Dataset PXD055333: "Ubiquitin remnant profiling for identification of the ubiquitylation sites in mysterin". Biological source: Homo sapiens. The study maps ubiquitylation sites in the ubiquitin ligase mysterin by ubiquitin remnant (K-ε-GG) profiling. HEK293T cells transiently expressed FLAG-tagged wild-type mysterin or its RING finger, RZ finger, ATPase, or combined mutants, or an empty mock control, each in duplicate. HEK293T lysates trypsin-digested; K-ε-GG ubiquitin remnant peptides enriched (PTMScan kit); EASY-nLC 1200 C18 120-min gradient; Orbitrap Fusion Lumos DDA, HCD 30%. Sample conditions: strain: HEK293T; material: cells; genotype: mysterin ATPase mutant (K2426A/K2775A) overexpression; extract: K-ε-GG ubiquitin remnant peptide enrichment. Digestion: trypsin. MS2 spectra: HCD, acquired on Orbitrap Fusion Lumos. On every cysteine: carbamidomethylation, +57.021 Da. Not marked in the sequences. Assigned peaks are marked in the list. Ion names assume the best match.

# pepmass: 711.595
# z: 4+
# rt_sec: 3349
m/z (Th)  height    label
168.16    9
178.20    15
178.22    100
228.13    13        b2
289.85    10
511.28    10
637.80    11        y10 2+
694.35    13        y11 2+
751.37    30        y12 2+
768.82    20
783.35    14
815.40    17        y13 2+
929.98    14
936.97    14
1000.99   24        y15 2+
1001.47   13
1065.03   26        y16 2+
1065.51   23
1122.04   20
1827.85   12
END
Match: VQENMIQEK(gg)QNLGQEREEEEIR 0.90
Modified residues: a diglycine remnant of ubiquitin on K9
Calculated mass: 2842.3515 Da
Share of listed intensity explained: 33%
Bond coverage: 7 of 21
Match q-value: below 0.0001
Precursor neutral mass: 2842.351 Da
Order not fixed by the main ion series: V1-Q2, E3-I6, E8-K9, G13-R22